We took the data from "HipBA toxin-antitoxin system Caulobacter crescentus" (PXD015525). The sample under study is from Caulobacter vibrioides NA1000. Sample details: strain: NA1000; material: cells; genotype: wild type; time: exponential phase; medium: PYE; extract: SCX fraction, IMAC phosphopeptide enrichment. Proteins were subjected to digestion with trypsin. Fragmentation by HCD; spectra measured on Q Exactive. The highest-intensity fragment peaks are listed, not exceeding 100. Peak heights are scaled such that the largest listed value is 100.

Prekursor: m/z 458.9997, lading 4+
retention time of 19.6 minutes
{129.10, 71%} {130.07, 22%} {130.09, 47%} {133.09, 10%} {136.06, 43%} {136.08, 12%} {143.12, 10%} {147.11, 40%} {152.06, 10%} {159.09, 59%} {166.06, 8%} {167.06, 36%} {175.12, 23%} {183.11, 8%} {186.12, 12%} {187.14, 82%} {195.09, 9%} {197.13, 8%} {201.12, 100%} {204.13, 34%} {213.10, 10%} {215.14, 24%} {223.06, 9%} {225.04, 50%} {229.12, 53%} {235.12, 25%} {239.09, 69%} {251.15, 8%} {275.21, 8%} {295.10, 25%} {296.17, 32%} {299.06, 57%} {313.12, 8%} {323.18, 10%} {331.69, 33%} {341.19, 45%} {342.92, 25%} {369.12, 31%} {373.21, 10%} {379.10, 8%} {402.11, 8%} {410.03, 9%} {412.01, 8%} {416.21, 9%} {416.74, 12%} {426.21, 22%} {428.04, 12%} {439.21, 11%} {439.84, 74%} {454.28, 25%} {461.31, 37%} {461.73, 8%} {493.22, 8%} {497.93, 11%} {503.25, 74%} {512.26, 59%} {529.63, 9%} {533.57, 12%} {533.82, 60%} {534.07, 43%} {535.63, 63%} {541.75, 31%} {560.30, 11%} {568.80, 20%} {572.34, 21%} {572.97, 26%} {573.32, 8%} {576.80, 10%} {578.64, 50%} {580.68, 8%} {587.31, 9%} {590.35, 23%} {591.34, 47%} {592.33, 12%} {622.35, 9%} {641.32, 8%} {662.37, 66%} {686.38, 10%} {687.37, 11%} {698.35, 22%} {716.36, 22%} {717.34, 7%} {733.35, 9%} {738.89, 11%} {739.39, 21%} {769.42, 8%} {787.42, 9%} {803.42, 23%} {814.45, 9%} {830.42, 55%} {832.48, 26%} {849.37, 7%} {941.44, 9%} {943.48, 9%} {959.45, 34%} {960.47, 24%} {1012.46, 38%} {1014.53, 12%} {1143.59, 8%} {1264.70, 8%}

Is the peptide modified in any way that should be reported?
No, nothing to report.

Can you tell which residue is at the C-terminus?
Lysine (K)

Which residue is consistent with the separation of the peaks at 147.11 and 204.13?
Delta = 57.02; match: glycine (G) (residue mass 57.02).

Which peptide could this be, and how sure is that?
VEITRDTWGIAHIHGK - firm

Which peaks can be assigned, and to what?
129.10 (y1-H2O), 130.09 (y1-NH3), 147.11 (y1), 159.09 (imm W), 186.12 (y2-H2O), 201.12 (a2), 204.13 (y2), 229.12 (b2), 296.17 (y5++), 323.18 (y3-H2O), 331.69 (y6++), 341.19 (y3), 416.74 (y8++), 454.28 (y4), 497.93 (y13+++), 535.63 (y14+++), 560.30 (y10++), 578.64 (y15+++), 591.34 (y5), 662.37 (y6), 832.48 (y8)

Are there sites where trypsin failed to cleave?
1, located after R5.

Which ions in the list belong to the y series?
y1, y2, y3, y4, y5, y6, y8, y10, y13, y14 and y15.

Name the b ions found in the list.
b2.